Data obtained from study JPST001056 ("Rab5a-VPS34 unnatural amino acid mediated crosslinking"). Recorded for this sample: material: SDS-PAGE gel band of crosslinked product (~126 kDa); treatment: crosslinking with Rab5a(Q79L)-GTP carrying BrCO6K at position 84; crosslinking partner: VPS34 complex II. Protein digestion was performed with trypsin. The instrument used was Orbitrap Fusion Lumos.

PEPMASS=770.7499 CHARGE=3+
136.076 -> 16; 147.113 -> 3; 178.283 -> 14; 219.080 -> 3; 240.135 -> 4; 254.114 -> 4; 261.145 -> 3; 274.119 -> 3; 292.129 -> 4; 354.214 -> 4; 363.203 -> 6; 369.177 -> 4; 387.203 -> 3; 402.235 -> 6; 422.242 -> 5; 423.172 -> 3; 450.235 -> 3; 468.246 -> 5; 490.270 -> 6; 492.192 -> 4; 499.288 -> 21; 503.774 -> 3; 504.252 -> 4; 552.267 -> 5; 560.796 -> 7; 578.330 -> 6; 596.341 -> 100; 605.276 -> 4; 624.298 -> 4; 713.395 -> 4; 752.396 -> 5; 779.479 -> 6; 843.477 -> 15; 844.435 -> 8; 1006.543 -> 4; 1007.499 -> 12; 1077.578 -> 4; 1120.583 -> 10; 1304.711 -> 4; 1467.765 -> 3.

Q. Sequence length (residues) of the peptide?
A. It has 19 residues.

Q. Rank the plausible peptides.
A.
1. NRIDTLMYLLAYPQKPM[Oxidation]VK, 99%

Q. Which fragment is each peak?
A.
- 136.076: imm(Y)
- 843.477: y7
- 1007.499: b8
- 1120.583: b9
- 844.435: b7
- 560.796: b9++
- 779.479: y7-CH4SO
- 490.270: y4
- 422.242: y7++
- 1304.711: b11
- 504.252: b8++
- 713.395: b6
- 1006.543: y8
- 1077.578: y9
- 354.214: internal PQK
- 1467.765: b12
- 147.113: y1
- 503.774: y8++